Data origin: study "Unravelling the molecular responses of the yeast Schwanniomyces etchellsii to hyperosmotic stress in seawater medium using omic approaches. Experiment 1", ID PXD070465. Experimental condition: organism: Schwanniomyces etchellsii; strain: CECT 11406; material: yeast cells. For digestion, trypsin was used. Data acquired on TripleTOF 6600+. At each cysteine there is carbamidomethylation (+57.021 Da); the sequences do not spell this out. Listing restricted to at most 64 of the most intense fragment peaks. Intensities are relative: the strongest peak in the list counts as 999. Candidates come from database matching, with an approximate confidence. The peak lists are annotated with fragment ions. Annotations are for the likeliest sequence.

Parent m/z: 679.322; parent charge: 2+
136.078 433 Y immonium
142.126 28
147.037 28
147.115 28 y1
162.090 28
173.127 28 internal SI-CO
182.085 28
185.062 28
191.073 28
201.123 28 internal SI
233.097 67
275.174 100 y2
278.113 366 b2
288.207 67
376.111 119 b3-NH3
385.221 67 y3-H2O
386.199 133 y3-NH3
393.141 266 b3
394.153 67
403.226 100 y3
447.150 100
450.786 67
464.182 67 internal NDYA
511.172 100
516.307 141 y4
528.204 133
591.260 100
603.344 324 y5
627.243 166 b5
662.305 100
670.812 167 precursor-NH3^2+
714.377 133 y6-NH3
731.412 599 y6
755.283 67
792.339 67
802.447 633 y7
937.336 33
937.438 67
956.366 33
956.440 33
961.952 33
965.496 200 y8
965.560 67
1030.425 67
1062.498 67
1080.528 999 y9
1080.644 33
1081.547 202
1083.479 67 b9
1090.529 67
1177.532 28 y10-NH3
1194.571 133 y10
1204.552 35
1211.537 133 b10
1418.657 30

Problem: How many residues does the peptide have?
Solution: A total of 11 residues.

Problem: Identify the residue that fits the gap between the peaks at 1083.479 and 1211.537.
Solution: The two peaks differ by 128.058; this matches glutamine (Q), residue mass 128.059.

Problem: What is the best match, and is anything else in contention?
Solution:
  YNDYAQSIQQK | confident, 99%

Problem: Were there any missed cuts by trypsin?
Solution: No missed sites.